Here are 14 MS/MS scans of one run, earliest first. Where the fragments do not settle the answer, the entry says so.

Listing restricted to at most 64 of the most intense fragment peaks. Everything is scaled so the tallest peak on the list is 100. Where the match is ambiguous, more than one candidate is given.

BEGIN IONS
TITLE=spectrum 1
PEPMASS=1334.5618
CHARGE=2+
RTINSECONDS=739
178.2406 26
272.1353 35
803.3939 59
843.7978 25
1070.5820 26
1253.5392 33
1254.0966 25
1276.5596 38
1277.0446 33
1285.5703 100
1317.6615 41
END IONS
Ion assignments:
mz,ion
1285.57,p-H3PO4 2+
803.39,y9
1317.66,y15
272.14,b2
Rank 1: RDSSEGPPGS(ph)EGDGGGQSKPSSGGGVDK (confidence 20%); or RDSS(ph)EGPPGSEGDGGGQSKPSSGGGVDK (confidence 20%); or RDS(ph)SEGPPGSEGDGGGQSKPSSGGGVDK (confidence 20%)
These differ only in where the modification sits.

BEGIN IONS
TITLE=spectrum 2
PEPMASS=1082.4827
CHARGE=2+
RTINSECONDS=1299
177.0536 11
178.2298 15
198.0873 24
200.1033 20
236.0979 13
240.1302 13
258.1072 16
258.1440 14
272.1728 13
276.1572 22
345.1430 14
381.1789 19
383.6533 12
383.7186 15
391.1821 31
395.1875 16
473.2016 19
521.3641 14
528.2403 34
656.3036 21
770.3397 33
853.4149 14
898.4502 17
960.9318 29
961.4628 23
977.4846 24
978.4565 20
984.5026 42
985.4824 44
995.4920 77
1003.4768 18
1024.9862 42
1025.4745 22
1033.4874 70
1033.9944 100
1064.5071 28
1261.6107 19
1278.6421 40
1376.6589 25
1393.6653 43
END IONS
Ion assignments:
mz,ion
1033.99,p-H3PO4 2+ M+1
995.49,y8
1033.49,p-H3PO4 2+
1393.67,y12-H3PO4
1278.64,y11-H3PO4
528.24,y4
770.34,y6
391.18,y3
1064.51,y9-H3PO4
198.09,b3-H2O
977.48,y8-H2O
961.46,y17-H3PO4 2+
276.16,y2
656.30,y5
200.10,internal AQ
978.46,y8-NH3
473.20,b5
898.45,y7
258.11,internal QE
258.14,y2-H2O
345.14,internal QES
Rank 1: GSAQESLDTIS(ph)PKNQHDEK (confidence 98%)
Modifications: phosphorylation on S11; Calculated monoisotopic mass: 2162.9481 Da; Cleavages seen: 8 of 18; From protein: Microtubule-associated protein 2 (Map2, P20357); Residues: 598-616

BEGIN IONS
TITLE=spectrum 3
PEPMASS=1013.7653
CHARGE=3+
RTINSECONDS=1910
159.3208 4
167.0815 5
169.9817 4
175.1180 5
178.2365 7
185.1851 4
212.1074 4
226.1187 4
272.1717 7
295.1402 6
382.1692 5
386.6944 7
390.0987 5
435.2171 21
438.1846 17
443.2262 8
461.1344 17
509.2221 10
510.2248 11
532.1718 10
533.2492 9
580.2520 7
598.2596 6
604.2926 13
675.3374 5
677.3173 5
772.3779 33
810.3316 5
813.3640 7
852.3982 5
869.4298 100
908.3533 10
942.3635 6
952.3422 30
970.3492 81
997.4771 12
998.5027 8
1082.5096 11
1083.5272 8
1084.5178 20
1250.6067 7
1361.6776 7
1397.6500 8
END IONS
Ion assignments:
mz,ion
869.43,y8
772.38,y7
435.22,y8 2+
1084.52,y10
604.29,y5
997.48,y9
1082.51,b11-H3PO4
533.25,y4
443.23,b4
386.69,y7 2+
813.36,b8
1250.61,b13-H3PO4
272.17,y2
852.40,y8-NH3
175.12,y1
675.34,y6
226.12,internal QP
Rank 1: AKDQPDGTSLS(ph)PAQS(ph)PSQSQPPAAC(cam)TPR (confidence 55%); or AKDQPDGTS(ph)LSPAQS(ph)PSQSQPPAAC(cam)TPR (confidence 15%); or AKDQPDGTSLS(ph)PAQSPS(ph)QSQPPAAC(cam)TPR (confidence 10%)
These differ only in where the modification sits.

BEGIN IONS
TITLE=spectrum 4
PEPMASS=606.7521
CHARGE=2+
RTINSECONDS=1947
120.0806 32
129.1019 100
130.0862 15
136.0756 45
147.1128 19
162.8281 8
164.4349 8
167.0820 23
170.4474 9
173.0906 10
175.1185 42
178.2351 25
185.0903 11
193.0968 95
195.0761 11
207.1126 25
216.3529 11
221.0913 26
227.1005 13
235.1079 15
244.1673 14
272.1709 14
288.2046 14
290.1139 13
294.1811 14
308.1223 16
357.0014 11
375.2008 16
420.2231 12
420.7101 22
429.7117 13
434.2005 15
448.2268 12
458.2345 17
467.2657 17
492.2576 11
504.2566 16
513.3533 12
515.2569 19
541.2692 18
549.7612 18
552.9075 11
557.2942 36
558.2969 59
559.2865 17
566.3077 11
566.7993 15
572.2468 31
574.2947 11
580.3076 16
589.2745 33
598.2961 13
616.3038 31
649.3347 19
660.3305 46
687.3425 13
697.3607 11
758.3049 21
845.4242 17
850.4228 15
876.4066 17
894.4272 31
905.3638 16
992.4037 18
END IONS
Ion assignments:
mz,ion
193.10,a2
660.33,y6-H3PO4
136.08,Y immonium
175.12,y1
120.08,F immonium
894.43,y8-H3PO4
221.09,b2
758.30,y6
992.40,y8
458.23,y4-H3PO4
559.29,y5-H3PO4
375.20,y3
308.12,b3
905.36,y7
290.11,b3-H2O
Rank 1: GYSFTTT(ph)AER (confidence 95%); or GYSFTT(ph)TAER (confidence 5%)
These differ only in where the modification sits.
Modifications: phosphorylation on T7; Calculated monoisotopic mass: 1211.4860 Da; Cleavages seen: 5 of 9

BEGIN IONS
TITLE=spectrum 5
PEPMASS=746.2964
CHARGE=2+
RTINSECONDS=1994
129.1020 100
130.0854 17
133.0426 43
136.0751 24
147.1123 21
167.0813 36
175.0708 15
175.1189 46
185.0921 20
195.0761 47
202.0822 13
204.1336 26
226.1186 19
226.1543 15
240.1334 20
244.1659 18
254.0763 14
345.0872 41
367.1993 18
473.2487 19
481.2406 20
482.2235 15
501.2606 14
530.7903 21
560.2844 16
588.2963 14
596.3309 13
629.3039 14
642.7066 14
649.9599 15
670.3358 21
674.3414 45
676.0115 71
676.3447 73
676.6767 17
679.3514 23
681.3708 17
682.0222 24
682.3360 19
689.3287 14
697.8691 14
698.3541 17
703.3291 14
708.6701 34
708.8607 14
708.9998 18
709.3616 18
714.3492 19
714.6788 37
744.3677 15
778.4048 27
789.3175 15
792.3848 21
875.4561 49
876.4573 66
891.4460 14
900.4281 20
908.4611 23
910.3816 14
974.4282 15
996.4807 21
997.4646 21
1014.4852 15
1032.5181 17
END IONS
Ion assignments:
mz,ion
129.10,y1-H2O
875.46,y8
133.04,C(cam) immonium
345.09,b3-H2O
778.40,y7
204.13,y2
136.08,Y immonium
147.11,y1
481.24,y4
367.20,y3
130.09,y1-NH3
175.07,a2
Rank 1: DSC(cam)SS(ph)PPSLNYGK (confidence 45%); or DSC(cam)S(ph)SPPSLNYGK (confidence 40%); or DS(ph)C(cam)SSPPSLNYGK (confidence 10%)
These differ only in where the modification sits.
From protein: Protein Shroom2 (Shroom2, A2ALU4); Residues: 1161-1173

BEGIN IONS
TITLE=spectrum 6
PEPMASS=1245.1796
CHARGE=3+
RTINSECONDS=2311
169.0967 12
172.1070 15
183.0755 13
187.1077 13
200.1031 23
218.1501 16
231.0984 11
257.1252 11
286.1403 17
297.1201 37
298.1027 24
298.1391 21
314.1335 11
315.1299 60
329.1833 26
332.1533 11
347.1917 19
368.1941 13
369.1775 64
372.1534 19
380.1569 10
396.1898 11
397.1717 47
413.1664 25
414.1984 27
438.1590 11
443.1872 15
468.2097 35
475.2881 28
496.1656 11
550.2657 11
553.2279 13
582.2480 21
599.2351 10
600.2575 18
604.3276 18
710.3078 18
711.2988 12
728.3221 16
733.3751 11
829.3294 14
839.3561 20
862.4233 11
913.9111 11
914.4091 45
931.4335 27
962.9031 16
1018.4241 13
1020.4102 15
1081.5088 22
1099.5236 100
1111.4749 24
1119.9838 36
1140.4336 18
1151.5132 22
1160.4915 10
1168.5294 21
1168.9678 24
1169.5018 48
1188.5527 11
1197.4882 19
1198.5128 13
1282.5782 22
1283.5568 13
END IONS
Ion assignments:
mz,ion
1099.52,y10-H3PO4
315.13,b3
1169.50,b11-H2O
397.17,b4-NH3
297.12,b3-H2O
468.21,b5-NH3
475.29,y4
414.20,b4
931.43,y8-H3PO4
329.18,y3-H2O
298.10,b3-NH3
200.10,b2
1282.58,b12-H2O
298.14,internal PAE
582.25,b6-H2O
839.36,b8-NH3
347.19,y3
372.15,internal DQQ
710.31,b7-H2O
600.26,b6
604.33,y5
286.14,internal ADV
218.15,y2
962.90,y17-H3PO4 2+
728.32,b7
172.11,a2
443.19,internal ADQQ
183.08,b2-NH3
169.10,internal PA
711.30,b7-NH3
396.19,b4-H2O
550.27,y10-H3PO4 2+
733.38,y6
862.42,y7
257.13,internal QQ
231.10,internal TE
Rank 1: QADVADQQTTELPAENGETENQS(ph)PAS(ph)EEEKEAK (confidence 80%); or QADVADQQTTELPAENGET(ph)ENQSPAS(ph)EEEKEAK (confidence 5%)
These differ only in where the modification sits.
From protein: Non-histone chromosomal protein HMG-14 (Hmgn1, P18608); Residues: 62-94

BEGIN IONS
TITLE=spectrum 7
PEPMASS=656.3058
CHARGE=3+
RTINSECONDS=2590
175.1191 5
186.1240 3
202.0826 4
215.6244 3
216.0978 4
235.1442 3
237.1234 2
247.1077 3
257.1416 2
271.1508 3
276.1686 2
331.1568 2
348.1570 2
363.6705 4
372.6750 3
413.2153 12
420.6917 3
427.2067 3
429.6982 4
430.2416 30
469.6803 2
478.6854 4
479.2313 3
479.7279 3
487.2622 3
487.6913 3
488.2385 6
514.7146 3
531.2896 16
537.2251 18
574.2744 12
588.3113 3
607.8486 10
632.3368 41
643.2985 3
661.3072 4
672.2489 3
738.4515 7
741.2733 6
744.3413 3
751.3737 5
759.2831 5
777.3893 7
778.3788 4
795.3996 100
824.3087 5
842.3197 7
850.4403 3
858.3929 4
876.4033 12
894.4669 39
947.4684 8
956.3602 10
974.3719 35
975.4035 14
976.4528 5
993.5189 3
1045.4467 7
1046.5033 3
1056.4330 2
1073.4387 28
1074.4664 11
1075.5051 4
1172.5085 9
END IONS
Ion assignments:
mz,ion
795.40,y7
632.34,y6
894.47,y8
974.37,b8
430.24,y4
1073.44,b9
537.23,b9 2+
531.29,y5
413.22,y4-NH3
574.27,b5-H3PO4
876.40,b8-H3PO4
956.36,b8-H2O
1172.51,b10
777.39,y7-H2O
842.32,b7-H2O
1045.45,a9
488.24,b9-H3PO4 2+
741.27,b6-H2O
175.12,y1
759.28,b6
216.10,internal TN
478.69,b8-H2O 2+
778.38,y7-NH3
661.31,b6-H3PO4
215.62,y4 2+
271.15,b2
487.69,b8 2+
427.21,b4-H3PO4
672.25,b5
331.16,b6-H3PO4 2+
276.17,y2
257.14,y5-H2O 2+
Rank 1: NRS(ph)SFSTNVVYTTPGTR (confidence 55%); or NRSS(ph)FSTNVVYTTPGTR (confidence 40%)
These differ only in where the modification sits.
From protein: Adenylate cyclase type 1 (Adcy1, O88444); Residues: 547-563

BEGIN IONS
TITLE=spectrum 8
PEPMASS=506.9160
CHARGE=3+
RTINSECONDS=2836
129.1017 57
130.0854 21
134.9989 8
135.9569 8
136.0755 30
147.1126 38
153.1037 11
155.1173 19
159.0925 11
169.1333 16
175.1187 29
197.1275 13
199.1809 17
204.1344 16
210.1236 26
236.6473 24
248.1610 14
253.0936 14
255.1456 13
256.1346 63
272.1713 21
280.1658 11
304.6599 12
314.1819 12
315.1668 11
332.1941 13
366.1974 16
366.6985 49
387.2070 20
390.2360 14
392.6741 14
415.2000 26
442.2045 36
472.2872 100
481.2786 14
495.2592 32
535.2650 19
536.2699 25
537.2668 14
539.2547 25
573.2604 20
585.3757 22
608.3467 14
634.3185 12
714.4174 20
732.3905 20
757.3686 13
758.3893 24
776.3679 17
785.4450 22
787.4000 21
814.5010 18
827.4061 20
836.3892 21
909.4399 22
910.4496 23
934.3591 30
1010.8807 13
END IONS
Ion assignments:
mz,ion
472.29,y4
442.20,b4-H3PO4
934.36,b8
175.12,y1
539.25,b5-H3PO4
236.65,y4 2+
585.38,y5
785.45,y7
836.39,b8-H3PO4
714.42,y6
481.28,y9-H2O 2+
Rank 1: RSES(ph)PPAELPSLR (confidence 90%); or RS(ph)ESPPAELPSLR (confidence 10%)
These differ only in where the modification sits.
Modifications: phosphorylation on S4; Calculated monoisotopic mass: 1517.7239 Da; Cleavages seen: 5 of 12; From protein: E3 ubiquitin-protein ligase TRIP12 (Trip12, G5E870); Residues: 309-321

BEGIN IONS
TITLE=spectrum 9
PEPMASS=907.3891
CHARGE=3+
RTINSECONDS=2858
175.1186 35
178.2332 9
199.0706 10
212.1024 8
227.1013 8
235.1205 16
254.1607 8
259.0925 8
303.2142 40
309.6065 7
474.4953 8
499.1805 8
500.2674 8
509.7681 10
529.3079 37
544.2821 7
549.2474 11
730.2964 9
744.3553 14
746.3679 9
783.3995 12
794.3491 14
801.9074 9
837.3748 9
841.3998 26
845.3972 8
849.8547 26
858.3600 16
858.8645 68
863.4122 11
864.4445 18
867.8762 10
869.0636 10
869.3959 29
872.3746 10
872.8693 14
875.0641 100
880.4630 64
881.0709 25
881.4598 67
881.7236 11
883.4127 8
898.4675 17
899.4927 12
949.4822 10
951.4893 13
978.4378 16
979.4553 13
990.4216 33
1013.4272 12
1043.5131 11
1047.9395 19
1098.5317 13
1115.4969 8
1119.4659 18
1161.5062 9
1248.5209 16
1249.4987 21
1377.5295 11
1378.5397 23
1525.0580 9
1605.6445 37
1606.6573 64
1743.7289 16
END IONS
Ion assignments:
mz,ion
881.46,y8-H3PO4 M+1
1606.66,b13 M+1
880.46,y8-H3PO4
303.21,y2
1605.64,b13
529.31,y4
175.12,y1
990.42,b8
1119.47,b9
858.36,b7-NH3
235.12,b4-NH3 2+
1248.52,b10
978.44,y8
744.36,b6
783.40,y7-H3PO4
1377.53,b11
549.25,y9-H2O 2+
199.07,b2-H2O
1115.50,y9
Rank 1: (ac)-SSLREEMDEEELDHPNAS(ph)PEKR (confidence 99%)
Modifications: acetylation on the N-terminus and phosphorylation on S18; Calculated monoisotopic mass: 2719.1433 Da; Cleavages seen: 10 of 21; From protein: Isoform 2 of Putative pre-mRNA-splicing factor ATP-dependent RNA helicase DHX32 (Dhx32, Q8BZS9-2); Residues: 2-23

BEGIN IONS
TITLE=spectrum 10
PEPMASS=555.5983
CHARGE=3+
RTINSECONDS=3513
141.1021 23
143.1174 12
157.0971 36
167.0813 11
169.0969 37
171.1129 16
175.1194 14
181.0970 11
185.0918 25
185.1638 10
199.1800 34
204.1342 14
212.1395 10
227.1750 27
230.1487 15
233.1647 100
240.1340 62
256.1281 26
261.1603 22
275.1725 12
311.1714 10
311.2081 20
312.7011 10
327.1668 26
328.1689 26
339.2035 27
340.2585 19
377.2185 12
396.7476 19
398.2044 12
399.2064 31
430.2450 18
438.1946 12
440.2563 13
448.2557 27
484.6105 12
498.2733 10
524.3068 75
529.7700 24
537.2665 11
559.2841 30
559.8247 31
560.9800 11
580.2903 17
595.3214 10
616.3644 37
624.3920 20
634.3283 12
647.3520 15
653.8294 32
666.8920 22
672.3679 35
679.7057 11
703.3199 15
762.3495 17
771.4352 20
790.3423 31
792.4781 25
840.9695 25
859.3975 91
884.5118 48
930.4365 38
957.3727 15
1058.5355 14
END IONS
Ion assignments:
mz,ion
233.16,a2
859.40,y9-H3PO4
930.44,y10-H3PO4
653.83,y13-H3PO4 2+
448.26,internal FTKA
529.77,y11-H3PO4 2+
261.16,b2
580.29,y12-H3PO4 2+
762.35,y8-H3PO4
957.37,y9
204.13,y2
1058.54,y11-H3PO4
377.22,internal FTK
275.17,y3
Rank 1: LFFTKAPS(ph)MEGTAGK (confidence 80%); or LFFTKAPSMEGT(ph)AGK (confidence 15%)
These differ only in where the modification sits.
From protein: Disks large-associated protein 4 (Dlgap4, B1AZP2); Residues: 149-163

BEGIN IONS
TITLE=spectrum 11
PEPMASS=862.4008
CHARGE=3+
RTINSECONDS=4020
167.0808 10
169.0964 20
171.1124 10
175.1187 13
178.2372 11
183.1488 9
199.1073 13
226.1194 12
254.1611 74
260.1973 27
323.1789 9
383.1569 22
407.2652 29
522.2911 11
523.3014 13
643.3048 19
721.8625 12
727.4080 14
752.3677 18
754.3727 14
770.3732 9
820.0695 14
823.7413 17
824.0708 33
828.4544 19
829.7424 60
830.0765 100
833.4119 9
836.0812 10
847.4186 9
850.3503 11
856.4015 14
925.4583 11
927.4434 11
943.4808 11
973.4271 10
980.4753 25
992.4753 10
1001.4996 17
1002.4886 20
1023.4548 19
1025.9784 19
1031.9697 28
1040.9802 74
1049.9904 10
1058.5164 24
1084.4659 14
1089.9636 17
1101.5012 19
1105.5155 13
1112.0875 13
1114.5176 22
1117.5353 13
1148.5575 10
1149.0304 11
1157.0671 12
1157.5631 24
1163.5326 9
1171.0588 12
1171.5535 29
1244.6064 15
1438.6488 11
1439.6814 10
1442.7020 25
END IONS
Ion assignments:
mz,ion
830.08,p-H3PO4 3+ M+1
254.16,b2
1040.98,b18-H3PO4 2+
829.74,p-H3PO4 3+
1171.55,b20-H3PO4 2+ M+1
407.27,y3
260.20,y2
980.48,b9-H3PO4
1114.52,b19-H3PO4 2+
1023.45,b17-H2O 2+
752.37,b7-H3PO4
1089.96,b18 2+
856.40,p-H2O 3+
754.37,y12 2+
523.30,b5-H3PO4
1117.54,y19-H3PO4 2+
1171.06,b20-H3PO4 2+
522.29,y4
850.35,b7
1438.65,b13-H3PO4
323.18,b3-H3PO4
Rank 1: RPS(ph)SLNDLDQSQDEREIDFLK (confidence 65%); or RPSS(ph)LNDLDQSQDEREIDFLK (confidence 35%)
These differ only in where the modification sits.
From protein: Janus kinase and microtubule-interacting protein 3 (Jakmip3, Q5DTN8); Residues: 381-401

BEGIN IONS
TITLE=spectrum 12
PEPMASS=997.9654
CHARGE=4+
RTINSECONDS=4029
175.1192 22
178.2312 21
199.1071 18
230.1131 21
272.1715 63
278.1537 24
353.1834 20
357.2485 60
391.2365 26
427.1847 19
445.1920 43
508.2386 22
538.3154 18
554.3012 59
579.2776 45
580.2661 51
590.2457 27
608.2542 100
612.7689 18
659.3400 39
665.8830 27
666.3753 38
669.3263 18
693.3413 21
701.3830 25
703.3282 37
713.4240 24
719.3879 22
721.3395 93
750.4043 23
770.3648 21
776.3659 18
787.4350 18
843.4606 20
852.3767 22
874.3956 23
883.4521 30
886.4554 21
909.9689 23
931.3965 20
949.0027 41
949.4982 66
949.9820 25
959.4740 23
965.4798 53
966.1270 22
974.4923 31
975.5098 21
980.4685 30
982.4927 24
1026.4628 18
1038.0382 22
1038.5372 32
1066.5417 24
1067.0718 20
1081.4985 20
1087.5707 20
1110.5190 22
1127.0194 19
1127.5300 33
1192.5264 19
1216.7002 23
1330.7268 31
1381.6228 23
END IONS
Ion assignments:
mz,ion
357.25,y3
1330.73,y12
665.88,y12 2+
713.42,y6
886.46,y16 2+
199.11,b2
612.77,b11-H3PO4 2+
538.32,y9 2+
Rank 1: TPS(ph)ELHNDNFSLSTIAEGSHPNDDPSAPHKIQDPLK (confidence 20%); or T(ph)PSELHNDNFSLSTIAEGSHPNDDPSAPHKIQDPLK (confidence 20%); or TPSELHNDNFS(ph)LSTIAEGSHPNDDPSAPHKIQDPLK (confidence 15%)
These differ only in where the modification sits.

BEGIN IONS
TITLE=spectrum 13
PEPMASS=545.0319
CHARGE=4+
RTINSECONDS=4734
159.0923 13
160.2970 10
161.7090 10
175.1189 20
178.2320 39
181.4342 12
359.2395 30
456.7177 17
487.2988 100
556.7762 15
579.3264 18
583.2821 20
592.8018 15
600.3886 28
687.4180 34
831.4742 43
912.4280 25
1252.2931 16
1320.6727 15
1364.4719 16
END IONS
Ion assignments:
mz,ion
487.30,y4
831.47,y8
687.42,y6
359.24,y3
600.39,y5
912.43,b8
583.28,b11-H2O 2+
175.12,y1
579.33,b5
456.72,b8 2+
556.78,b10 2+
Rank 1: KHEALMSDLSAYGSSIQALR (confidence 90%)
Modifications: none; Calculated monoisotopic mass: 2176.0947 Da; Cleavages seen: 9 of 19; From protein: Spectrin alpha chain, non-erythrocytic 1 (Sptan1, P16546); Residues: 931-950

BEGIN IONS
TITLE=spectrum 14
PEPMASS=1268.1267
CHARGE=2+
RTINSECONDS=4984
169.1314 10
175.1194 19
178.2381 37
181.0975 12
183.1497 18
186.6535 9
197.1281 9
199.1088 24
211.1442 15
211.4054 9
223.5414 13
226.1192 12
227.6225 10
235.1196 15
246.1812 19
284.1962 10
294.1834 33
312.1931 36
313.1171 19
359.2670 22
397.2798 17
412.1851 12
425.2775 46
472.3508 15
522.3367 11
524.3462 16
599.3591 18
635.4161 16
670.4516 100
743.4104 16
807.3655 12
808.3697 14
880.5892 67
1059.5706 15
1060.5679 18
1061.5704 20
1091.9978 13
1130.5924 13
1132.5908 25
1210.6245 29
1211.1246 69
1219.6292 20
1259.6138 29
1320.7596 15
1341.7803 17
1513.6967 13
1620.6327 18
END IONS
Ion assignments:
mz,ion
670.45,y6
880.59,y8
425.28,internal IPTI
312.19,internal IPT
294.18,internal IPT-H2O
1259.61,p-NH3 2+
359.27,y3
313.12,b3-NH3
246.18,y2
1341.78,y12
524.35,internal PTIIV
635.42,internal PIPTII
472.35,y4
412.19,b4-NH3
Rank 1: QSNVEDS(ph)PEKTC(cam)SIPIPTIIVK (confidence 65%); or QSNVEDSPEKTC(cam)S(ph)IPIPTIIVK (confidence 15%); or QSNVEDSPEKT(ph)C(cam)SIPIPTIIVK (confidence 5%)
These differ only in where the modification sits.
From protein: SH3 and multiple ankyrin repeat domains protein 2 (Shank2, Q80Z38); Residues: 642-663

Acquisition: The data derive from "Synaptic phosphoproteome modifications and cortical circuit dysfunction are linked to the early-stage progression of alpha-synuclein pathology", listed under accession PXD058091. The sample was obtained from Mus musculus. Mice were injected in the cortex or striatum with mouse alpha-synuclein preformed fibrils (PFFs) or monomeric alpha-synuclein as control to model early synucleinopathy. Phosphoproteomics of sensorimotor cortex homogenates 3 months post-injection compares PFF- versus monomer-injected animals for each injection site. The digest was prepared with trypsin. The spectra come from Orbitrap Fusion Lumos, and fragmentation was by HCD.